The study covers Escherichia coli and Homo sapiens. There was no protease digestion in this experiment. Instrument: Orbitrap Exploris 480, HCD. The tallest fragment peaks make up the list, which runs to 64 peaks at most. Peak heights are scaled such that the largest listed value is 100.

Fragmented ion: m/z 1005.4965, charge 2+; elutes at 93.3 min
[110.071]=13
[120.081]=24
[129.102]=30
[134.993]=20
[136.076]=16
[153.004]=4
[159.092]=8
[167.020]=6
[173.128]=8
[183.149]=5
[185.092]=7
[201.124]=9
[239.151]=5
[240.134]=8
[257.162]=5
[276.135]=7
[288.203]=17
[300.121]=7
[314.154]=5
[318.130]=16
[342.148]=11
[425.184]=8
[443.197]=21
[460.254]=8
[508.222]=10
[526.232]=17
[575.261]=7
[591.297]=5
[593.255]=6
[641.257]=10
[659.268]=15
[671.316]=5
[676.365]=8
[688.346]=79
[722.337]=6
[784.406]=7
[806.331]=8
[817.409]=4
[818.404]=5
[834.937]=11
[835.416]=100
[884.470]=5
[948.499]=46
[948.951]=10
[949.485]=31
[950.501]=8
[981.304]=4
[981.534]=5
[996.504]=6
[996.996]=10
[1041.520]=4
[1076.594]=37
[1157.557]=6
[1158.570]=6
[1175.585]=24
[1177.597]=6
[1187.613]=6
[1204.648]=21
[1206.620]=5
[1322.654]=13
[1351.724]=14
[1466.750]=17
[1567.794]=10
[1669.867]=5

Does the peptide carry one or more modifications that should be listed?
Yes, it has cyclisation to pyroglutamate on the N-terminus.

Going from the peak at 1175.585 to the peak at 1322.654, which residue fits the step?
Delta = 147.069; match: phenylalanine (F) (residue mass 147.068).

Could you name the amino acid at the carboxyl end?
L/I = leucine or isoleucine.

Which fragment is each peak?
- y2 +RL, 288.203
- y4 +GD, 460.254
- y5 +M, 591.297
- y6 +P, 688.346
- y7 +F, 835.416
- y8 +I, 948.499
- y9 +K, 1076.594
- y10 +Q, 1204.648
- y11 +F, 1351.724
- y11^2+, 676.365
- y12 +D, 1466.750
- y13 +T, 1567.794
- y13^2+, 784.406
- y14^2+ +T, 834.937
- y15^2+ +V, 884.470
- b3 +[Gln->pyro-Glu]-QMV, 342.148
- b4 +T, 443.197
- b6 +TD, 659.268
- b7 +F, 806.331
- b10 +QKI, 1175.585
- b11 +F, 1322.654
- y6-NH3, 671.316
- y7-H2O, 817.409
- y10-NH3, 1187.613
- b4-H2O, 425.184
- b5-H2O, 526.232
- b6-H2O, 641.257
- b10-H2O, 1157.557
- b10-NH3, 1158.570
- a3, 314.154
- p-H2O^2+, 996.504
- p-NH3^2+, 996.996
- internal VT-CO, 173.128
- internal VT, 201.124
- internal QK, 257.162
- internal FQ, 276.135
- internal TTD-H2O, 300.121
- internal TTD, 318.130
- F immonium, 120.081

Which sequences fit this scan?
- [Gln->pyro-Glu]-QMVTTDFQKIFPMGDRL (confidence 99%)

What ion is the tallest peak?
At m/z 835.416 the ion is y7, which denotes the last 7 residues (FPMGDRL), charge 1+.

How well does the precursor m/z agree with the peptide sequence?
The expected m/z is 1005.4948, making the error +1.7 ppm.